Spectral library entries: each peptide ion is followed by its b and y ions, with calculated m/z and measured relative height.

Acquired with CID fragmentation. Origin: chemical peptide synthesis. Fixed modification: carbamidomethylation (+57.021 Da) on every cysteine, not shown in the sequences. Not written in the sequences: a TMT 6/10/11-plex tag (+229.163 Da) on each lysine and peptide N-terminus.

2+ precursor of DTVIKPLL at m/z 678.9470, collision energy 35
342.239, int 3 "y3"
345.197, int 18 "b1"
446.245, int 8 "b2"
508.331, int 100 "b5++"
545.313, int 15 "b3"
556.858, int 7 "b6++"
613.400, int 48 "b7++"
658.397, int 16 "b4"
699.497, int 14 "y4"
812.581, int 12 "y5"
911.649, int 5 "y6"
1012.697, int 17 "y7"
1015.655, int 8 "b5"

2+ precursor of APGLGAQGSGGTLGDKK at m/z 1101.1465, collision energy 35
376.276, int 2 "y1"
455.282, int 2 "b3"
568.366, int 3 "b4"
625.387, int 2 "b5"
696.424, int 3 "b6"
733.534, int 52 "y2"
753.438, int 1 "y11++"
788.957, int 2 "y12++"
817.467, int 5 "y13++"
824.483, int 5 "b7"
848.561, int 2 "y3"
874.009, int 4 "y14++"
881.504, int 2 "b8"
902.520, int 3 "y15++"
905.582, int 8 "y4"
913.512, int 2 "b16++"
951.046, int 100 "y16++"
968.536, int 4 "b9"
1018.666, int 5 "y5"
1025.558, int 5 "b10"
1082.579, int 14 "b11"
1119.714, int 1 "y6"
1176.735, int 3 "y7"
1183.627, int 4 "b12"
1233.757, int 5 "y8"
1296.711, int 5 "b13"
1320.789, int 3 "y9"
1353.732, int 1 "b14"
1377.810, int 9 "y10"
1468.759, int 44 "b15"
1505.869, int 3 "y11"
1576.906, int 2 "y12"
1633.927, int 6 "y13"
1747.011, int 1 "y14"
1804.033, int 1 "y15"
1826.017, int 3 "b16"
1901.086, int 14 "y16"

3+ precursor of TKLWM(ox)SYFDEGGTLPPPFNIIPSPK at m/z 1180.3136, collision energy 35
376.276, int 5 "y1"
473.328, int 13 "y2"
560.361, int 1 "y3"
621.376, int 2 "y9++"
657.413, int 33 "y4"
669.903, int 6 "y10++"
688.476, int 1 "b2"
692.889, int 2 "b7++"
718.429, int 83 "y11++"
766.423, int 2 "b8++"
770.497, int 13 "y5"
774.971, int 3 "y12++"
801.560, int 1 "b3"
823.936, int 8 "b9++"
854.006, int 1 "y14++"
882.516, int 2 "y15++"
883.581, int 4 "y6"
888.458, int 4 "b10++"
916.968, int 1 "b11++"
945.479, int 3 "b12++"
947.038, int 2 "y16++"
987.639, int 4 "b4"
996.003, int 18 "b13++"
997.624, int 2 "y7"
1004.551, int 4 "y17++"
1052.545, int 100 "b14++"
1078.085, int 4 "y18++"
1101.071, int 10 "b15++"
1134.675, int 4 "b5"
1144.693, int 24 "y8"
1149.598, int 7 "b16++"
1159.617, int 8 "y19++"
1203.133, int 2 "y20++"
1241.745, int 4 "y9"
1271.658, int 2 "b18++"
1276.651, int 1 "y21++"
1328.680, int 6 "b19++"
1338.798, int 11 "y10"
1385.222, int 27 "b20++"
1435.851, int 77 "y11"
1441.764, int 25 "b21++"
1490.290, int 1 "b22++"
1533.806, int 4 "b23++"
1548.935, int 4 "y12"
1646.865, int 2 "b9"
1707.004, int 2 "y14"
1764.026, int 1 "y15"
1990.998, int 1 "b13"

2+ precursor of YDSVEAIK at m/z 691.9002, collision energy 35
345.223, int 2 "y4++"
376.276, int 61 "y1"
393.234, int 3 "b1"
489.360, int 30 "y2"
495.787, int 1 "y7++"
508.260, int 12 "b2"
560.397, int 39 "y3"
595.292, int 100 "b3"
694.361, int 2 "b4"
788.508, int 67 "y5"
823.404, int 33 "b5"
875.540, int 9 "y6"
894.441, int 30 "b6"
990.567, int 8 "y7"
1007.525, int 32 "b7"

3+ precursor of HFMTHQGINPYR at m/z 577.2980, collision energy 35
175.119, int 4 "y1"
257.652, int 2 "b2++"
323.173, int 1 "b3++"
331.685, int 1 "y5++"
338.182, int 3 "y2"
360.195, int 1 "y6++"
367.229, int 8 "b1"
373.696, int 2 "b4++"
424.225, int 5 "y7++"
435.235, int 21 "y3"
442.226, int 20 "b5++"
492.754, int 27 "y8++"
506.255, int 84 "b6++"
514.298, int 14 "b2"
534.766, int 38 "b7++"
543.278, int 17 "y9++"
549.278, int 38 "y4"
591.308, int 9 "b8++"
608.798, int 3 "y10++"
645.338, int 26 "b3"
648.329, int 34 "b9++"
662.362, int 16 "y5"
682.332, int 4 "y11++"
696.856, int 7 "b10++"
719.383, int 100 "y6"
746.386, int 37 "b4"
778.388, int 17 "b11++"
847.442, int 56 "y7"
883.445, int 21 "b5"
984.501, int 5 "y8"
1085.549, int 2 "y9"

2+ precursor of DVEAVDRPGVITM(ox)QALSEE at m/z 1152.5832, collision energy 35
345.197, int 13 "b1"
444.266, int 7 "b2"
573.308, int 27 "b3"
644.345, int 20 "b4"
743.414, int 13 "b5"
858.441, int 100 "b6"
878.959, int 20 "b14++"
914.477, int 33 "b15++"
971.019, int 47 "b16++"
1014.542, int 53 "b7"
1037.482, int 13 "y9"
1079.057, int 40 "b18++"
1111.594, int 53 "b8"
1267.684, int 13 "b10"
1290.625, int 7 "y12"
1380.768, int 20 "b11"
1446.726, int 40 "y13"
1731.858, int 7 "y16"

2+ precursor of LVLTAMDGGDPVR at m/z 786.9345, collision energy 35
343.254, int 18 "b1"
371.240, int 83 "y3"
442.323, int 21 "b2"
543.289, int 1 "y5"
555.407, int 17 "b3"
600.310, int 56 "y6"
656.454, int 13 "b4"
715.337, int 4 "y7"
727.492, int 12 "b5"
846.377, int 6 "y8"
858.532, int 9 "b6"
917.415, int 9 "y9"
973.559, int 69 "b7"
1018.462, int 15 "y10"
1030.580, int 3 "b8"
1087.602, int 3 "b9"
1131.546, int 19 "y11"
1202.629, int 100 "b10"
1230.615, int 18 "y12"
1398.750, int 3 "b12"

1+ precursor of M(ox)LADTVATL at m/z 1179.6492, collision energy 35
377.206, int 3 "b1"
490.290, int 6 "b2"
561.327, int 10 "b3"
676.354, int 50 "b4"
777.401, int 33 "b5"
803.451, int 1 "y8"
876.470, int 97 "b6"
947.507, int 100 "b7"
1048.555, int 83 "b8"

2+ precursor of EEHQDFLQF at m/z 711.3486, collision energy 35
294.145, int 4 "y2"
359.213, int 2 "b1"
377.190, int 2 "b4++"
407.229, int 2 "y3"
434.704, int 12 "b5++"
488.255, int 2 "b2"
508.238, int 35 "b6++"
554.297, int 3 "y4"
564.780, int 38 "b7++"
625.314, int 10 "b3"
628.809, int 100 "b8++"
669.324, int 1 "y5"
753.373, int 5 "b4"
797.383, int 2 "y6"
868.400, int 8 "b5"
934.442, int 2 "y7"
1015.468, int 10 "b6"
1063.484, int 1 "y8"
1128.552, int 24 "b7"

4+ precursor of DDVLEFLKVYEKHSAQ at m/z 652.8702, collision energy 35
305.146, int 2 "y3"
310.173, int 3 "y6+++"
345.197, int 1 "b1"
400.235, int 6 "y5++"
442.204, int 7 "y4"
460.224, int 8 "b2"
464.756, int 2 "y6++"
516.636, int 2 "y9+++"
546.288, int 3 "y7++"
554.331, int 5 "y10+++"
559.292, int 14 "b3"
595.822, int 5 "y8++"
603.354, int 10 "y11+++"
672.377, int 11 "b4"
684.063, int 3 "y13+++"
709.918, int 32 "b8++"
717.086, int 11 "y14+++"
723.092, int 100 "b12+++"
755.428, int 1 "y15+++"
759.453, int 29 "b9++"
768.778, int 50 "b13+++"
774.451, int 14 "y9++"
797.789, int 18 "b14+++"
799.462, int 6 "y5"
801.419, int 26 "b5"
821.468, int 31 "b15+++"
830.993, int 9 "y10++"
840.984, int 2 "b10++"
904.527, int 11 "y11++"
905.506, int 29 "b11++"
928.505, int 6 "y6"
948.488, int 6 "b6"
969.048, int 5 "y12++"
1061.572, int 2 "b7"
1075.125, int 2 "y14++"
1091.568, int 6 "y7"
1190.637, int 1 "y8"

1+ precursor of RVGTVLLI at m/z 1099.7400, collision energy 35
386.271, int 10 "b1"
457.338, int 3 "y4"
485.340, int 4 "b2"
542.361, int 2 "b3"
615.408, int 2 "y6"
643.409, int 5 "b4"
714.476, int 13 "y7"
742.477, int 11 "b5"
855.561, int 26 "b6"
968.645, int 100 "b7"